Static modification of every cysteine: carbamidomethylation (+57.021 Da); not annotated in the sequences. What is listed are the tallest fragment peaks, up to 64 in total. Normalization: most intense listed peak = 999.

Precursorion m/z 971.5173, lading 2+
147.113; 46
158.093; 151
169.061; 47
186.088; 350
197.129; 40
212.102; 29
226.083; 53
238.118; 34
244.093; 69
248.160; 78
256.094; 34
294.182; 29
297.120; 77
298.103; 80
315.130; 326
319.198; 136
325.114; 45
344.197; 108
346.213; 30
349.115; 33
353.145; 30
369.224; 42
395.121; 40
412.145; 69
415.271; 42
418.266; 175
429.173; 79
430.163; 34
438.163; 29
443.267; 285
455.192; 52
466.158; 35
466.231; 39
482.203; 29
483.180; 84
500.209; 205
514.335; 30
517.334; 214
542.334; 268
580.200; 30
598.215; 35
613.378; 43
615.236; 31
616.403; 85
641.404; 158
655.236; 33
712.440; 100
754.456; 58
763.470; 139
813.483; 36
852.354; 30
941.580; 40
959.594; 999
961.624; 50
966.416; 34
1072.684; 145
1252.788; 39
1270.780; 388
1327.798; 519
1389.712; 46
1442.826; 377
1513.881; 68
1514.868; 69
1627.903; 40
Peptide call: NAENADGPTLPVFVVVATK - firm
PTMs: none
Mass error: -0.4 ppm
Share of listed intensity explained: 84%
Bonds covered: 15 of 18
Organism: Trichoplusia ni
Annotated peaks: y9 at 959.594 | y13 at 1327.798 | y12 at 1270.780 | y14 at 1442.826 | b2 at 186.088 | b3 at 315.130 | int. PVFV at 443.267 | int. PVFVV at 542.334 | y5 at 517.334 | b5 at 500.209 | y4 at 418.266 | int. PVFVVV at 641.404 | a2 at 158.093 | y10 at 1072.684 | y7 at 763.470 | y3 at 319.198 | int. PVF at 344.197 | y6 at 616.403 | b5-NH3 at 483.180 | b3-NH3 at 298.103 | b4 at 429.173 | y2 at 248.160 | b3-H2O at 297.120 | b4-NH3 at 412.145 | int. EN at 244.093 | int. EN-H2O at 226.083 | b2-NH3 at 169.061 | y1 at 147.113 | y9-H2O at 941.580 | int. PV at 197.129 | y16 at 1627.903 | b6-NH3 at 598.215 | b10-NH3 at 966.416 | b7-NH3 at 655.236 | b6 at 615.236 | b9-H2O at 852.354 | int. VFV at 346.213 | b5-H2O at 482.203

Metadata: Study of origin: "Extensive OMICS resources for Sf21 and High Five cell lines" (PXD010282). Species listed for the study: Spodoptera frugiperda and Trichoplusia ni. Experimental condition: strain: High Five; material: cells; extract: tryptic peptides, high pH reversed-phase prefractionated; method: MaxQuant Andromeda peak list, HCD FTMS. The digest was prepared with trypsin. Where isotope peaks gave a fragment's charge, it was converted to its singly charged m/z.